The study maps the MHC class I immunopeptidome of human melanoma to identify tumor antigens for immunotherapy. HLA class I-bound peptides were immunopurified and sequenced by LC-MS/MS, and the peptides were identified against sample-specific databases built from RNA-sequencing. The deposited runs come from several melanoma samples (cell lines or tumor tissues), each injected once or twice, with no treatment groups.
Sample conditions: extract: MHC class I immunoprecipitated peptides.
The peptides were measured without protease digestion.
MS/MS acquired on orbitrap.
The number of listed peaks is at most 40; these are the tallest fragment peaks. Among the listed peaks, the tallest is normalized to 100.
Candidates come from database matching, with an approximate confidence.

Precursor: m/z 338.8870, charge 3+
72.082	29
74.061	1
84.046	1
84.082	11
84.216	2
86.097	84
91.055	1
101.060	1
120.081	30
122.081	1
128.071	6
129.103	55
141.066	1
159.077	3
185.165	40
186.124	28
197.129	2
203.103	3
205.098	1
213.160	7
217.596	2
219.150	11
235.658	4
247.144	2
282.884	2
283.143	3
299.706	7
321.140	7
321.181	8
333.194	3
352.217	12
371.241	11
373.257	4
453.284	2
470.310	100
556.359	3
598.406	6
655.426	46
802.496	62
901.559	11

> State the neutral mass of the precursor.
The m/z less the proton mass (1.00728), all multiplied by 3, is 1013.639 Da.

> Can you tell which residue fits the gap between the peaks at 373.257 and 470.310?
Here the gap is 97.053, a match for proline (P) with its residue mass of 97.053.

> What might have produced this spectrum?
LVFGKPVRV [almost certain]

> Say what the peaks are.
| m/z | ion |
|---|---|
| 373.257 | y3 |
| 470.310 | y4 |
| 235.658 | y4^2 |
| 598.406 | y5 |
| 299.706 | y5^2 |
| 655.426 | y6 |
| 802.496 | y7 |
| 901.559 | y8 |
| 213.160 | b2 |
| 371.241 | b7^2 |
| 453.284 | y4-17 |
| 185.165 | a2 |
| 186.124 | internal-GK |
| 197.129 | internal-PV |
| 205.098 | internal-FG |
| 219.150 | internal-VF-28 |
| 247.144 | internal-VF |
| 333.194 | internal-FGK |
| 72.082 | immonium V |
| 84.082 | immonium K-17 |
| 86.097 | immonium L/I |
| 120.081 | immonium F |

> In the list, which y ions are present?
y3, y4, y5, y6, y7 and y8.

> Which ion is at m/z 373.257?
The ion y3 gives the peak at m/z 373.257; it corresponds to the last 3 residues (VRV), charge 1+.

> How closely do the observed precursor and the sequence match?
Taking 338.8868 as the calculated m/z, the error equals +0.6 ppm.

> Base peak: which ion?
m/z 470.310 represents y4, namely the last 4 residues (PVRV), charge 1+.